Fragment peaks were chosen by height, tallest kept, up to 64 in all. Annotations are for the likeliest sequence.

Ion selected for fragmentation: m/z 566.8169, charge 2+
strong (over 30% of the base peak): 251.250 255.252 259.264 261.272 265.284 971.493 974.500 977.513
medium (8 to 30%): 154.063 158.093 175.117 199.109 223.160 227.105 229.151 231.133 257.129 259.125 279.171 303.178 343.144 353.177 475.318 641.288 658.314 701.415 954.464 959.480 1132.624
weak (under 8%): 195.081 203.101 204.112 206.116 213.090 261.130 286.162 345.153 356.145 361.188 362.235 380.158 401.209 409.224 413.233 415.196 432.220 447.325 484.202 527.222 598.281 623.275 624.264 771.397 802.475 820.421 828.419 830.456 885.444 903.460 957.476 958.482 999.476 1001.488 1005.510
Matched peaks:
y1	175.117
y2	303.178
y3	432.220
y5	658.314
y6	771.397
b1	362.235
b2	475.318
b4	701.415
b5	830.456
y1-NH3	158.093
y3-NH3	415.196
y5-NH3	641.288
a2	447.325
p	1132.624
First choice: [+304.2071]-GLPEEQR, 0.60; alternatively [+304.2071]-GIPEEQR, 0.35
I/L variants: identical fragment masses.

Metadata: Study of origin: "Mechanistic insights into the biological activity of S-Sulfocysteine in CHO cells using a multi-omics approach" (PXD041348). This one is from Cricetulus griseus. Recorded for this sample: run type: fraction series; strain: CHO-K1 GS; material: cells; extract: tryptic peptides, high pH reversed-phase fraction; fraction: fraction 1. Protease: trypsin. Acquisition was done on timsTOF Pro.